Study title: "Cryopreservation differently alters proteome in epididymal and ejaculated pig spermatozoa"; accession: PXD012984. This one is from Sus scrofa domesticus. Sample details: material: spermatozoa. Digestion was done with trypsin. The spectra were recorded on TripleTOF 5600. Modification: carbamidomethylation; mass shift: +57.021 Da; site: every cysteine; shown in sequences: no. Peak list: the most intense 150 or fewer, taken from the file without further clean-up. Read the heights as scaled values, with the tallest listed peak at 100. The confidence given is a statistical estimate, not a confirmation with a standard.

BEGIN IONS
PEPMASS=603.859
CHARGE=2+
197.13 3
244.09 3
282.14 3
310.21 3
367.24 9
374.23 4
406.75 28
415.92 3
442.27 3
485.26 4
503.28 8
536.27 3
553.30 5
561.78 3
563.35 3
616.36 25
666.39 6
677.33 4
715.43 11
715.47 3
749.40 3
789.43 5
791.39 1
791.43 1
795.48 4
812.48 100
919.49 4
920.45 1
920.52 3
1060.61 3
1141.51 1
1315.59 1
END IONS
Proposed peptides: {"(-17.03)-QGLLPVLENLK": "firm"}
PTMs: cyclisation to pyroglutamate on the N-terminus | Elemental formula: C56H95N13O16 | Bond coverage: 6 of 10
Labelled peaks:
mz,ion
503.28,y4
616.36,y5
715.43,y6
812.48,y7
406.75,y7²⁺
282.14,b3
1060.61,b10
485.26,y4-H2O
197.13,int(PV)
244.09,int(EN)
310.21,int(LPV)
553.30,int(PVLEN)